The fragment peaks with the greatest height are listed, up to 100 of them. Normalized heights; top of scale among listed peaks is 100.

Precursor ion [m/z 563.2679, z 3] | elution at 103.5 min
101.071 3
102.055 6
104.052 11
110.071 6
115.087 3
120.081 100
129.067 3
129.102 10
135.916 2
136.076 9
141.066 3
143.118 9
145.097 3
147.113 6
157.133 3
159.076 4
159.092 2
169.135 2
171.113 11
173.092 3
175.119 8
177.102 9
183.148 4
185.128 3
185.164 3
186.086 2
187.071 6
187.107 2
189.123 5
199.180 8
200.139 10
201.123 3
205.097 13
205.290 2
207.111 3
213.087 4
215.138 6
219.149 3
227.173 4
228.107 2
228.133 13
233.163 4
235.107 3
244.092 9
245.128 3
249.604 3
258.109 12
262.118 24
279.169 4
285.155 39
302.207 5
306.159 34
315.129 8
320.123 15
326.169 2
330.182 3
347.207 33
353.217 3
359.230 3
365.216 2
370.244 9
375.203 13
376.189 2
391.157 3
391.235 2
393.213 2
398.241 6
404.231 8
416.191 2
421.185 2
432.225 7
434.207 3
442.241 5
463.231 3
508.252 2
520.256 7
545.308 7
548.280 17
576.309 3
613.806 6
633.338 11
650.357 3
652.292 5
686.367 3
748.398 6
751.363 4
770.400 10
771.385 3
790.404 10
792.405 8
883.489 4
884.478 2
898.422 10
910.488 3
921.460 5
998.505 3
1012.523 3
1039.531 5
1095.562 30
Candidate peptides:
#1 FGDAAMPDLHLVDMR (near certain, 99%)
PTMs: none
Elemental formula: C73H114N20O22S2
Monoisotopic mass: 1686.7858 Da
Error: -2.3 ppm
Matched intensity: 44%
Backbone bonds with an ion: 13 of 14
Observed mass: 1686.782 Da
Residues whose order the peaks leave open: F1-G2
Marked peaks:
mz,ion
104.05,imm(M)
110.07,imm(H)
120.08,imm(F)
175.12,y1
177.10,a2
205.10,b2
244.09,int GDA
258.11,int DAA
306.16,y2
315.13,int GDAA
320.12,b3
326.17,int PDL
391.16,b4
421.19,y3
442.24,y7 2+
463.23,int PDLH
520.26,y4
548.28,y9 2+
576.31,int PDLHL
613.81,y10 2+
633.34,y5
770.40,y6
883.49,y7
998.51,y8
1095.56,y9

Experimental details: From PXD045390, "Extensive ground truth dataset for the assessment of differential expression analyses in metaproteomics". The enzyme used for digestion was trypsin. Measured on Orbitrap Exploris 480 (HCD).